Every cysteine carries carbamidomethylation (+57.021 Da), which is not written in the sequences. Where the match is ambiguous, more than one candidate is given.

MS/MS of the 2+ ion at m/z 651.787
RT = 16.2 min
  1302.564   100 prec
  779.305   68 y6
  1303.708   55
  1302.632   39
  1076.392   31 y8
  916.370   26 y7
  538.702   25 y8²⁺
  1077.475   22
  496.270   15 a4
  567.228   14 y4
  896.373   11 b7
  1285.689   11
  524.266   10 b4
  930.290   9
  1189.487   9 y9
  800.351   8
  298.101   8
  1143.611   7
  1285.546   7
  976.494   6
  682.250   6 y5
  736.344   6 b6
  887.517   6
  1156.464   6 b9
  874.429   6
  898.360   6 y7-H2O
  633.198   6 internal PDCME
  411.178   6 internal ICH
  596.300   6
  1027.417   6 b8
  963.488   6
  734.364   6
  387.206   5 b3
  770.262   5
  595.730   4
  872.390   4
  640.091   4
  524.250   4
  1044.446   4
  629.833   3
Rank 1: LICHPDCMEK
Assignment confidence: high
Modified residues: only the fixed ones; Theoretical neutral mass: 1301.5566 Da; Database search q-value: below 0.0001; Observed mass: 1301.559 Da; Order not fixed by the main ion series: none

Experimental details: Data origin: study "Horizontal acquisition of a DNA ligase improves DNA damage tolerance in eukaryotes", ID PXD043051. Sample organism: Adineta vaga. Experimental condition: material: whole animal soluble protein extract. Peptides were produced with trypsin as the protease. Which instrument? timsTOF Pro.